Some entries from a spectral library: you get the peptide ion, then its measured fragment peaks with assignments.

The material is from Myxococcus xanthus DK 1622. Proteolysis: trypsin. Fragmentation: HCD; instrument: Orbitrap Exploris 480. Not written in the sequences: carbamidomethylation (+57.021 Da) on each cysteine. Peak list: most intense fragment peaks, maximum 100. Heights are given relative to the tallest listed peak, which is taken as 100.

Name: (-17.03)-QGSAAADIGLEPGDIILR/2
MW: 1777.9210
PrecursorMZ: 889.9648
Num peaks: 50
299.1356 25 a4
327.1294 65 b4
345.1786 17
370.1766 10
398.1679 94 b5
440.7230 8
469.2049 39 b6
490.3020 9
514.3698 12 y4
541.2778 11
549.2643 12
559.2802 10
572.2803 10
584.2307 52 b7
661.3763 12
671.8203 14
697.3167 19 b8
703.3359 12
713.3391 9
725.3174 11
753.3239 10
754.3372 26 b9
783.4785 100 y7
788.3746 16
801.3852 18
802.3727 19
803.4426 13
877.6940 12
881.9349 13
883.7128 22
884.3926 10
912.5154 36 y8
927.5266 31
928.0167 25
973.5502 20
984.0651 24
1025.6028 18 y9
1048.5864 19
1055.6138 12
1082.6243 94 y10
1086.4534 14
1086.9409 12
1117.5374 12
1118.4724 32
1143.4979 16
1169.6814 11
1195.7092 19 y11
1245.5876 25
1311.7477 20
1381.7522 16
How sure: 0.99